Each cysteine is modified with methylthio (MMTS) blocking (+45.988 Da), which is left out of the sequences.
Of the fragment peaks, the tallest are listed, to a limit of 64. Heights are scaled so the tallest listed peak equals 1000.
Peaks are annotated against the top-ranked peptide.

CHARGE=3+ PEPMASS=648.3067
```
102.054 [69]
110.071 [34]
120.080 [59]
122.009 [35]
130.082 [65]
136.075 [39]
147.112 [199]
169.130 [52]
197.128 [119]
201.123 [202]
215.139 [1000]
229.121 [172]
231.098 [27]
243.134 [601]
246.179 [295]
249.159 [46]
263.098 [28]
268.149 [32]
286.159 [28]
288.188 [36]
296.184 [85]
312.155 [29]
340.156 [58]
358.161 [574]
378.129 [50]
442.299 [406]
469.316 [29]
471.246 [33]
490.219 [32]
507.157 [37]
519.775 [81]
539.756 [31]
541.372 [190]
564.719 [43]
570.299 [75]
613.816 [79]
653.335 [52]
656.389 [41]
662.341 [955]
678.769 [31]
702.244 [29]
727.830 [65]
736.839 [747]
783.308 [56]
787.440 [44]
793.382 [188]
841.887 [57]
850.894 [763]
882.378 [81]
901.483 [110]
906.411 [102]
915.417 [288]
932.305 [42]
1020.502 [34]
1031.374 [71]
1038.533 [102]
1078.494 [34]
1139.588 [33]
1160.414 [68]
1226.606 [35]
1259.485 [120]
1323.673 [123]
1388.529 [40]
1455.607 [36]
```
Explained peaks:
102.054,imm E
110.071,imm H
147.112,y1
197.128,VP internal
201.123,DI-28 internal
215.139,a2
229.121,DI internal
243.134,b2
246.179,y2
312.155,DVP internal
358.161,b3
442.299,y4
471.246,b4
507.157,EDIC internal
519.775,y9^2
541.372,y5
570.299,y10^2
613.816,y11^2
653.335,y12-18^2
662.341,y12^2
727.830,y13-18^2
736.839,y13^2
787.440,y7
793.382,y14^2
841.887,y15-18^2
850.894,y15^2
901.483,y8
906.411,y16-18^2
915.417,y16^2
1038.533,y9
1139.588,y10
1323.673,y12
Interpretation: LEDICPSTHNMDVPVVK
Assignment confidence: 0.99
Mods: only the fixed ones
Calculated monoisotopic mass: 1941.8998 Da
Bond coverage: 14 of 16
Source protein: Eukaryotic translation initiation factor 5A (HPBE_LOCUS11751, A0A183FUA7)
Protein positions: 73-89
Organism: Heligmosomoides polygyrus
Observed mass: 1941.898 Da
Order not fixed by the main ion series: M11-D12, P14-V15

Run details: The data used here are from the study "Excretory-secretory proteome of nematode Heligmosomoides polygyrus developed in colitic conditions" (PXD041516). Species of origin: Heligmosomoides polygyrus bakeri. Sample conditions: material: excretory-secretory products; time: L4 stage (6 days post infection). Digestion enzyme: trypsin. MS instrument: LTQ Orbitrap Elite.